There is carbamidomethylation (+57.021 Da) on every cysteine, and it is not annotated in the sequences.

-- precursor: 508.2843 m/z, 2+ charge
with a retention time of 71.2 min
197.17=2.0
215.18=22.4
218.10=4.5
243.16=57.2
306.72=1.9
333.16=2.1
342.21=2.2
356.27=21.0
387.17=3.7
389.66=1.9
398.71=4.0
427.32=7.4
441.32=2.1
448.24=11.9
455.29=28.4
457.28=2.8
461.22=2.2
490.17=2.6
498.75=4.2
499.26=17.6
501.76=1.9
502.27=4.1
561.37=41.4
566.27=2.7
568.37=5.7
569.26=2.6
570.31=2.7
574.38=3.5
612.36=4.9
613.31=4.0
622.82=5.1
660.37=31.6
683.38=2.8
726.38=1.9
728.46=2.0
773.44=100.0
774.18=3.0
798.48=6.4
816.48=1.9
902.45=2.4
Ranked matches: {"LELVIDDAK": 0.99}
Modifications: none | Mass error: -5.6 ppm | Bonds covered: 7 of 8 | From protein: thermospermine synthase (AB1Y20_002426, A0AB34JAM2) | Residues: 131-139 | Neutral mass: 1014.554 Da
Annotated peaks:
- y2, 218.10
- y3, 333.16
- y4, 448.24
- y5, 561.37
- y6, 660.37
- y7, 773.44
- y7^2, 387.17
- y8, 902.45
- b2, 243.16
- b3, 356.27
- b4, 455.29
- b5, 568.37
- b6, 683.38
- b7, 798.48
- a2, 215.18
- a4, 427.32
- precursor-H2O^2, 499.26
- b5+i, 569.26

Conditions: Sample from Prymnesium parvum. Experimental condition: strain: 12B1; material: lyophilized cell pellet; extract: tryptic peptides (urea/SDS lysate). Proteins were cut into peptides with trypsin. Recorded with CID fragmentation (instrument: Orbitrap Fusion). MS2 resolution: low (0.5 m/z tolerance).